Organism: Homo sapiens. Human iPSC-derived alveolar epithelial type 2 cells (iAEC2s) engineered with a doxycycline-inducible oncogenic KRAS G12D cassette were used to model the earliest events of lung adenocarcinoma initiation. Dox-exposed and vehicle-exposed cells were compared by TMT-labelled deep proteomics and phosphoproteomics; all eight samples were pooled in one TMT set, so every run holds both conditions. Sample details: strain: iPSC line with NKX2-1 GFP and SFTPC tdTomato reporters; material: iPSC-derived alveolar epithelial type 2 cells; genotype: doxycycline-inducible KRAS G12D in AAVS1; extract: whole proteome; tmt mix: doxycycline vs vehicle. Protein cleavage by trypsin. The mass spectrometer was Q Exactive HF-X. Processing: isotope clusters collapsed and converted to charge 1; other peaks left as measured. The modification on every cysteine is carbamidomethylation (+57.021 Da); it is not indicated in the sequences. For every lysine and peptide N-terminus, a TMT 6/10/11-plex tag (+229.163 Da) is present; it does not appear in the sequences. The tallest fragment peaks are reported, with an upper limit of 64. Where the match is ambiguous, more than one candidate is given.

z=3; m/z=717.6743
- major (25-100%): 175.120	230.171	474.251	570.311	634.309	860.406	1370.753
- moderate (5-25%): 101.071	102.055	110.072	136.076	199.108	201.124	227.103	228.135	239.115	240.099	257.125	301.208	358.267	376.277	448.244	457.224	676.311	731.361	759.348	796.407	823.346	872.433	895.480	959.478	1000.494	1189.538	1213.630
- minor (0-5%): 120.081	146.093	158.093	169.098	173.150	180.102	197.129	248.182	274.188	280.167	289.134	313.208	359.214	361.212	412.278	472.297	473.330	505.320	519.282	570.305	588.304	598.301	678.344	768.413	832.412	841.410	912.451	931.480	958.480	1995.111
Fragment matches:
* 175.120 = y1
* 474.251 = y4
* 676.311 = y6
* 823.346 = y7
* 301.208 = b1
* 448.244 = b2
* 519.282 = b3
* 634.309 = b4
* 731.361 = b5
* 860.406 = b6
* 959.478 = b7
* 158.093 = y1-NH3
* 289.134 = y2-NH3
* 457.224 = y4-NH3
* 759.348 = y7-CH4SO
* 872.433 = y8-CH4SO
* 1000.494 = y9-CH4SO
* 570.311 = b4-CH4SO
* 796.407 = b6-CH4SO
* 895.480 = b7-CH4SO
* 832.412 = a6
* 931.480 = a7
* 169.098 = int. PA
* 199.108 = int. PE-CO
* 227.103 = int. PE
* 228.135 = int. VQ
* 257.125 = int. QQ
* 101.071 = Imm-Q
* 102.055 = Imm-E
* 230.171 = tag ion
Ranking:
1. AM(+15.99)ADPEVQQIM(+15.99)SDPAMR, probability 0.99
PTMs: oxidation on M2 and oxidation on M11
Chemical formula: C85[13C]4H148N23[15N]O31S3
Theoretical neutral mass: 2150.0009 Da
Precursor error: +0.1 ppm
Order not shown by the fragments: Q8-I10, S12-D13, P14-M16